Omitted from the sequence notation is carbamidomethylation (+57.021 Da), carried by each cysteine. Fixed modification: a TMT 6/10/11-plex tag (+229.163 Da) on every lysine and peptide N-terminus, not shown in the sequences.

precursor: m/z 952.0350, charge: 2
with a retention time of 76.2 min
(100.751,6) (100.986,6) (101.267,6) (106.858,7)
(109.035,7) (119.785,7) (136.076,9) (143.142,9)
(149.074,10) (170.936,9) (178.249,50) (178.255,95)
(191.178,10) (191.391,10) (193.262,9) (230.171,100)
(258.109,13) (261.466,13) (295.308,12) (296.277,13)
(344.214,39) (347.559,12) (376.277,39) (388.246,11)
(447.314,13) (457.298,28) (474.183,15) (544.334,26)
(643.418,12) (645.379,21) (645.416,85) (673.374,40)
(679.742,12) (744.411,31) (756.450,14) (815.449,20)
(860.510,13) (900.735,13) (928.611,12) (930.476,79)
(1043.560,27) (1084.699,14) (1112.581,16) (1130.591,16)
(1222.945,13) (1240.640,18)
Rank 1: NLSEAADISQPTAK (prob. 0.99)
Theoretical neutral mass: 1902.0464 Da
Bonds covered: 12 of 13
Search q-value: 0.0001
Protein: GTP-binding protein (Dhaf_4096, B8FTL3)
Position in protein: 235-248
Species: Desulfitobacterium hafniense
Precursor neutral mass: 1902.055 Da
Peak identities: 230.171 cleaved tag; 258.109 int. AAD; 344.214 b1; 376.277 y1; 447.314 y2; 457.298 b2; 544.334 b3; 645.379 a4; 645.416 y4; 673.374 b4; 744.411 b5; 756.450 y5-NH3; 815.449 b6; 860.510 y6; 930.476 b7; 1043.560 b8; 1112.581 b9-H2O; 1130.591 b9; 1240.640 b10-H2O

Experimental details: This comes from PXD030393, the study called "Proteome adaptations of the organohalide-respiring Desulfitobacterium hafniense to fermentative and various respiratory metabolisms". Sample origin: Desulfitobacterium hafniense DCB-2. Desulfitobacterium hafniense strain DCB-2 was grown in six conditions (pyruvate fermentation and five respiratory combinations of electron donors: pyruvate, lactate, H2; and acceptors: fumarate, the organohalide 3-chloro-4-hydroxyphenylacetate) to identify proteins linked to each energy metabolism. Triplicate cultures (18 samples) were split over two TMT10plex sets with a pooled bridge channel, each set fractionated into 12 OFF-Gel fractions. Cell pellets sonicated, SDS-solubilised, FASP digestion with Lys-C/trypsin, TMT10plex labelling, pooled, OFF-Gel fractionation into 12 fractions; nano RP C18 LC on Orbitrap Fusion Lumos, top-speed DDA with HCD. Experimental condition: strain: DCB-2; material: cells; extract: OFF-Gel peptide fraction; fraction: 01. The protease here was trypsin. Fragmentation: HCD; instrument: Orbitrap Fusion Lumos.